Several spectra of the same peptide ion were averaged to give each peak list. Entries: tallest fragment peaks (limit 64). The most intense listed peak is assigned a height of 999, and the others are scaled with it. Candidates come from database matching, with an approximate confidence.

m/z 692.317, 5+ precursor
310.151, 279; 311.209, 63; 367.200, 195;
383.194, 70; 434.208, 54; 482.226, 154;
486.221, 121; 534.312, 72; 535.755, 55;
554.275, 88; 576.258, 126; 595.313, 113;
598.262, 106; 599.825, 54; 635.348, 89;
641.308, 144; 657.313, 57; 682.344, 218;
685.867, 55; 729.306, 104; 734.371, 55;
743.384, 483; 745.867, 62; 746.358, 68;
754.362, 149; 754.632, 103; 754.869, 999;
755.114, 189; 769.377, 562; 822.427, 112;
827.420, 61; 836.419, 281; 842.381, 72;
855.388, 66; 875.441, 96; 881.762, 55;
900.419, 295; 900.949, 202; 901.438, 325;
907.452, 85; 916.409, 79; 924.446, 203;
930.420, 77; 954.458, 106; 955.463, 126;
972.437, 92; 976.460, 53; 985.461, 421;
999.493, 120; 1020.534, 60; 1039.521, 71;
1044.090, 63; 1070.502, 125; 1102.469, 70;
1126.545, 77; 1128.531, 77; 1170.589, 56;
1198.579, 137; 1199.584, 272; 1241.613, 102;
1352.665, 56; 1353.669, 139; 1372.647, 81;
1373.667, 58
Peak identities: {"y3+": 367.20, "y4+": 482.23, "y5+": 595.31, "y6+": 682.34, "y7+": 769.38, "y8+": 900.42, "y9+": 999.49, "y10+": 1128.53, "y11+": 1241.61, "y12+": 1372.65, "y17++": 985.46, "y17+++": 657.31, "y13-H2O++": 746.36, "y17-H2O++": 976.46, "b8-CH4SO+": 822.43, "internal-PYAEH": 598.26, "internal-PYAEHM": 729.31, "y8+ 13C": 901.44, "y12+ 13C": 1373.67}
Putative peptide: QLGGVFHM(ox)ATDWEPYAEHMLEVMSSIDGYK [55%] / QLGGVFHMATDW(ox)EPYAEHMLEVMSSIDGYK [35%]
Same sequence; the site is what is uncertain.
Protein: tRNA (guanine-N(7)-)-methyltransferase (trmB, P0A8I5)

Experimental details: The sample was taken from Escherichia coli. Fragmented by HCD.